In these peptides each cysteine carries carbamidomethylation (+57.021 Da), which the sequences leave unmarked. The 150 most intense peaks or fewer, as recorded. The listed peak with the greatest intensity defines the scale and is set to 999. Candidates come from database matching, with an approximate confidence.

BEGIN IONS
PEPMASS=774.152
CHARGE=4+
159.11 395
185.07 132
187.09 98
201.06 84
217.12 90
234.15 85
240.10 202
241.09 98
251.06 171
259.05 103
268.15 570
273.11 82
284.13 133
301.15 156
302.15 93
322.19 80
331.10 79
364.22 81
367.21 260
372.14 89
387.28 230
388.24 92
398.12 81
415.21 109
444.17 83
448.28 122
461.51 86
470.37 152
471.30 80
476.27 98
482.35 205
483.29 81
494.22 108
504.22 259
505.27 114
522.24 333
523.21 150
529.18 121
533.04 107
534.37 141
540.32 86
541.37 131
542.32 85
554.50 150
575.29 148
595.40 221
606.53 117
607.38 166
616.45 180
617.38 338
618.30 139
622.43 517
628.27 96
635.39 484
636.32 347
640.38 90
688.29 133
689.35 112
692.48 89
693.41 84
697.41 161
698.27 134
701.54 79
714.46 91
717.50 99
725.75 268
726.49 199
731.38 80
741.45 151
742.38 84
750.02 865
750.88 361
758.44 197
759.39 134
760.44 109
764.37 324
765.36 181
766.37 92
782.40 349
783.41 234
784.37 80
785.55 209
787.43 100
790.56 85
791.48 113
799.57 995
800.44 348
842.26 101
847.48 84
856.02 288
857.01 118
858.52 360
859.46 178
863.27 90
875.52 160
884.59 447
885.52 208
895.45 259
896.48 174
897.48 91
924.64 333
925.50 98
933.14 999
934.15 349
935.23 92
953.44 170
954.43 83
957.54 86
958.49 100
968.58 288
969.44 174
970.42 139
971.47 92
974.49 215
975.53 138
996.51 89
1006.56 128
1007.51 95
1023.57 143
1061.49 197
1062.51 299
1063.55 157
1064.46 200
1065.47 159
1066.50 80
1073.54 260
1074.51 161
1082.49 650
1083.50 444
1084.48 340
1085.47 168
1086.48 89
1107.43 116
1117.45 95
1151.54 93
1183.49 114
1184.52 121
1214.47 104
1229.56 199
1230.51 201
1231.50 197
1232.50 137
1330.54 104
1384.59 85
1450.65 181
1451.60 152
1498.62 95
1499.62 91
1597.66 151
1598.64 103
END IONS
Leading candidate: EAALHIFWNFPGIFGNQQQHYLDVIK(+8.01), confident
Modifications: a heavy SILAC label on K26; Formula: C141[13C]6H209N35[15N]2O37; Theoretical neutral mass: 3092.5752 Da; Explained intensity: 41%; Backbone bonds with an ion: 17 of 25; Organism: Homo sapiens
Peak identities: 159.11 imm W; 201.06 b(2); 268.15 y(2); 367.21 y(3) or b(4)-H2O; 482.35 y(4); 483.29 y(4) iso1; 504.22 b(5)-H2O; 505.27 b(5)-H2O iso1; 522.24 b(5); 523.21 b(5) iso1; 595.40 y(5); 607.38 a(6); 617.38 b(6)-H2O; 618.30 b(6)-H2O iso1; 622.43 y(16)³⁺; 635.39 b(6); 692.48 b(12)²⁺; 741.45 y(6)-NH3; 742.38 y(6)-NH3 iso1; 758.44 y(6); 764.37 b(7)-H2O; 765.36 b(7)-H2O iso1; 782.40 b(7); 799.57 y(13)²⁺; 856.02 y(14)²⁺; 858.52 y(21)³⁺; 884.59 y(15)²⁺; 895.45 y(7); 896.48 y(7) iso1; 933.14 y(16)²⁺; 1006.56 y(17)²⁺ or y(8)-NH3; 1023.57 y(8); 1082.49 b(9); 1083.50 b(9) iso1; 1151.54 y(9); 1229.56 b(10); 1450.65 y(12); 1451.60 y(12) iso1

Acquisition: This one is from Homo sapiens. Instrument for these spectra: Orbitrap Fusion. Fragments were measured at unit resolution, so match them within 0.5 m/z.